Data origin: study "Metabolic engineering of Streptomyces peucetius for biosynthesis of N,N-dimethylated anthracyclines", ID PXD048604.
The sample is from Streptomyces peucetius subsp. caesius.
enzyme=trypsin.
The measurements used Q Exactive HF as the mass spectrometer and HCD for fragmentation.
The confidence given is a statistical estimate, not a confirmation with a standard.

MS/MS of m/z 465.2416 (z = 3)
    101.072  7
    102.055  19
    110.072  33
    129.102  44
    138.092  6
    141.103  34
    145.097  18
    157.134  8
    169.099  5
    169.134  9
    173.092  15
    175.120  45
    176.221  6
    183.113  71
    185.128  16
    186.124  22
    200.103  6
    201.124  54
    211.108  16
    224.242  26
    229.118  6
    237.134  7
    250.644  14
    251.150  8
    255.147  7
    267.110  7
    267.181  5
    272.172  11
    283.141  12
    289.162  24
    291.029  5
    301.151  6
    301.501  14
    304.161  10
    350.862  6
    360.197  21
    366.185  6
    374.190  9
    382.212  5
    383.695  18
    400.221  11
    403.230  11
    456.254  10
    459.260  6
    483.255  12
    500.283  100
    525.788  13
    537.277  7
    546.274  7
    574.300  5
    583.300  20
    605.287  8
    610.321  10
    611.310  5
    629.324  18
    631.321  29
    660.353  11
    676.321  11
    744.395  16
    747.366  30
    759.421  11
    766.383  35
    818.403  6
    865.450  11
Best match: EVDGKVHEPVER - very high, 99%
PTMs: none
Monoisotopic mass: 1392.6997 Da
Precursor error: +2.3 ppm
Explained intensity: 49%
Protein: Large ribosomal subunit assembly factor BipA (typA, A0ABY6IB10)
Protein positions: 420-431
Measured neutral mass: 1392.703 Da
Residues the ladder does not order: E1-V2, G4-K5
Peak identities: {"175.120": "y1", "304.161": "y2", "403.230": "y3", "500.283": "y4", "250.644": "y4(2+)", "629.324": "y5", "766.383": "y6", "383.695": "y6(2+)", "865.450": "y7", "525.788": "y9(2+)", "350.862": "y9(3+)", "583.300": "y10(2+)", "229.118": "b2", "483.255": "y4-NH3", "574.300": "y10-H2O(2+)", "211.108": "b2-H2O", "610.321": "b6-H2O", "374.190": "b7-H2O(2+)", "102.055": "a1", "201.124": "a2", "186.124": "int. GK", "237.134": "int. VH", "267.110": "int. HE", "301.151": "int. DGK", "400.221": "int. VDGK", "110.072": "imm. H"}